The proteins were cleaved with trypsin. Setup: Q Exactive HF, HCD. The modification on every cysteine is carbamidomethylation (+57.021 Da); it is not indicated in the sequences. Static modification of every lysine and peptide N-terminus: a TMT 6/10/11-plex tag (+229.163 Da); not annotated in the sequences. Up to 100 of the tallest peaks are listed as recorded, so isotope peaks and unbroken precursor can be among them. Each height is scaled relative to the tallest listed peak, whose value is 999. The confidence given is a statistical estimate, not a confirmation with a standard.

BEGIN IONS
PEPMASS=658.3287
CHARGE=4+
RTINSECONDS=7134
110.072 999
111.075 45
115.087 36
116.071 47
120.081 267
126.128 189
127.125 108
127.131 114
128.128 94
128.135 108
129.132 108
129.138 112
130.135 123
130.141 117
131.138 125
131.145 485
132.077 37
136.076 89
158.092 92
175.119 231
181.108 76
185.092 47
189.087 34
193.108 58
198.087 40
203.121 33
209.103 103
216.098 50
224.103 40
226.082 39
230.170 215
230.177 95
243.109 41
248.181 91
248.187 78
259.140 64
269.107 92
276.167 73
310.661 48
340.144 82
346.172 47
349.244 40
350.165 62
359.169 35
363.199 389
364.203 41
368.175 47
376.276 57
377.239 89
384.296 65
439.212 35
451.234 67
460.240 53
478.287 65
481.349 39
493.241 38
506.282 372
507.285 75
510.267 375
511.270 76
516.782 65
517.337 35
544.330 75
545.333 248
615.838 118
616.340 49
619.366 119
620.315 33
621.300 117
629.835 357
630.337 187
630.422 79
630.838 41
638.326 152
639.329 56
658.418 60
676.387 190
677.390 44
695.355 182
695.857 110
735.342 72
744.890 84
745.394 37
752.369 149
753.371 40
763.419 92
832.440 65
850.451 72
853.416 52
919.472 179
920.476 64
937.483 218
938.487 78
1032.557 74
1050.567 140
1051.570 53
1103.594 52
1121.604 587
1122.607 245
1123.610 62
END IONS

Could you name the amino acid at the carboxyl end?
The residue is arginine (R).

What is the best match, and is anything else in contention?
FELGSSSIAHMVMGTTNQFSTR 0.99

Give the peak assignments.
110.072 is immonium H, 111.075 is immonium H 13C, 120.081 is immonium F, 126.128 is tag reporter, 127.125 is tag reporter, 127.131 is tag reporter, 128.128 is tag reporter, 128.135 is tag reporter, 129.132 is tag reporter, 129.138 is tag reporter, 130.135 is tag reporter, 130.141 is tag reporter, 131.138 is tag reporter, 131.145 is tag reporter, 158.092 is y1-NH3, 175.119 is y1, 181.108 is internal AH-CO, 189.087 is internal ST, 198.087 is internal TN-H2O, 209.103 is internal AH, 216.098 is internal TN, 230.170 is cleaved tag, 243.109 is internal NQ, 259.140 is y2-NH3, 269.107 is internal HM, 276.167 is y2, 310.661 is y5-H2O^2, 340.144 is internal AHM, 346.172 is y3-NH3, 349.244 is a1, 363.199 is y3, 364.203 is y3 13C, 368.175 is y6-NH3^2, 377.239 is b1, 439.212 is internal AHMV, 478.287 is a2, 493.241 is y4-NH3, 506.282 is b2, 507.285 is b2 13C, 510.267 is y4, 511.270 is y4 13C, 619.366 is b3, 620.315 is y5-H2O, 621.300 is y11^2, 629.835 is b10^2, 630.337 is b10^2 13C, 630.838 is b10^2 13C2, 638.326 is y5, 639.329 is y5 13C, 676.387 is b4, 677.390 is b4 13C, 695.355 is b11^2, 695.857 is b11^2 13C, 735.342 is y6-NH3, 744.890 is b12^2, 745.394 is b12^2 13C, 752.369 is y6, 753.371 is y6 13C, 763.419 is b5, 832.440 is b6-H2O, 850.451 is b6, 853.416 is y7, 919.472 is b7-H2O, 920.476 is b7-H2O 13C, 937.483 is b7, 938.487 is b7 13C, 1032.557 is b8-H2O, 1050.567 is b8, 1051.570 is b8 13C, 1103.594 is b9-H2O, 1121.604 is b9, 1122.607 is b9 13C, 1123.610 is b9 13C2

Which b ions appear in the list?
b1, b2, b3, b4, b5, b6, b7, b8, b9, b10, b11 and b12.

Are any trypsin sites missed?
Count: 0.

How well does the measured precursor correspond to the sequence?
Theory gives m/z 658.3281; the error is then +1.0 ppm.

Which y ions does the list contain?
y1, y2, y3, y4, y5, y6, y7 and y11.